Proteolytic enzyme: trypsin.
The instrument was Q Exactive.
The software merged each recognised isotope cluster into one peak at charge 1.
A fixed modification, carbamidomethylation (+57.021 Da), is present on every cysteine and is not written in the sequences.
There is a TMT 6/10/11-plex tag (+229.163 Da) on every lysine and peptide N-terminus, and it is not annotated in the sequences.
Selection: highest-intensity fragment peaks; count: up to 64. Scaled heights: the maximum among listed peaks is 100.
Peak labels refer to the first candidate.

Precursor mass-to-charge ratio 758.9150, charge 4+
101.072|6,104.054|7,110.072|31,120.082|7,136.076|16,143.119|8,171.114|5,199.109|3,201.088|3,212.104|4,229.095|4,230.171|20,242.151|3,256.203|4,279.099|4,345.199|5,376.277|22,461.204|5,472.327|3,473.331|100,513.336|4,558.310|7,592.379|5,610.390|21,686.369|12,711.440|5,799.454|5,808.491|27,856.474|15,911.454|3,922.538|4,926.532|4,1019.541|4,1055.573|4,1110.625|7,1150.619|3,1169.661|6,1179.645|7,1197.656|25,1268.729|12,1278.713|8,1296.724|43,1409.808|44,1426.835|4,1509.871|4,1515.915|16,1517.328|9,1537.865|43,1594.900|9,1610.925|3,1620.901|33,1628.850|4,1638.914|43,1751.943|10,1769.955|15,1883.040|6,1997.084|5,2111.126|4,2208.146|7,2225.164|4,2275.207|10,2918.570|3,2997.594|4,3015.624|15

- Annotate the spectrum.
  - y1 +K, 376.277
- y2 +P, 473.331
- y3 +H, 610.390
- y4 +T, 711.440
- y5 +P, 808.491
- y8 +NNN, 1150.619
- b1 +D, 345.199
- b4 +YKG, 922.538
- b6 +ST, 1110.625
- b7 +S, 1197.656
- b8 +V, 1296.724
- b9 +L, 1409.808
- b10 +Q, 1537.865
- b11 +T, 1638.914
- b12 +M, 1769.955
- b13 +I, 1883.040
- b14 +N, 1997.084
- b15 +N, 2111.126
- b16 +N, 2225.164
- y3-18, 592.379
- y7-17, 1019.541
- b7-18, 1179.645
- b8-18, 1278.713
- b11-18, 1620.901
- b12-18, 1751.943
- b16-17, 2208.146
- a7, 1169.661
- a8, 1268.729
- a10, 1509.871
- a11, 1610.925
- internal-PT-28, 171.114
- internal-PT, 199.109
- internal-NP, 212.104
- internal-NN, 229.095
- internal-LQ, 242.151
- Imm-Q, 101.072
- Imm-M, 104.054
- Imm-H, 110.072
- Imm-Y, 136.076
- tag ion, 230.171

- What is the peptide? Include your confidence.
  - DYKGSTSVLQTMINNNPTHPK (99%)

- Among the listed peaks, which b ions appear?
  b1, b4, b6, b7, b8, b9, b10, b11, b12, b13, b14, b15 and b16.